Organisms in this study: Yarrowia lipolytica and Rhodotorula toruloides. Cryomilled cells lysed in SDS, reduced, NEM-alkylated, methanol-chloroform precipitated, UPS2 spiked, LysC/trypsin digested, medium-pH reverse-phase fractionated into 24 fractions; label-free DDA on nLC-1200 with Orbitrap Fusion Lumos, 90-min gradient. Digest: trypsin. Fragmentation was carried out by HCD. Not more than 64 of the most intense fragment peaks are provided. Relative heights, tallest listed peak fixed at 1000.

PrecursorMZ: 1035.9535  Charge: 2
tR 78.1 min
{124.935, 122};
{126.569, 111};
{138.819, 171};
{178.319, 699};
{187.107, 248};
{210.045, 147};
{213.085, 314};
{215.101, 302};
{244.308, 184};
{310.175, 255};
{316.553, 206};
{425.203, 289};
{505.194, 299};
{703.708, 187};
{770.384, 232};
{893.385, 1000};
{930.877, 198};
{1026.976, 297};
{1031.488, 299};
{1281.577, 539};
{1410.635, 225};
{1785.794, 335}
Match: DVAPDYESYNFTMLDYK
Confidence in the match: 0.99
Alternative assignments: n/a
Molecular formula: C94H131N19O32S; Theoretical neutral mass: 2069.8928 Da; Mass error: -0.2 ppm; Intensity explained: 65%; Bonds covered: 8 of 16; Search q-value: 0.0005; Observed mass: 2069.892 Da; Termini: one end was not made by the enzyme
Peak labels:
a(2)	187.107
int. PD	213.085
b(2)	215.101
y(2)	310.175
y(3)	425.203
int. PDYE	505.194
y(6)	770.384
y(14)++	893.385
y(8)	1031.488
y(10)	1281.577
y(11)	1410.635
y(14)	1785.794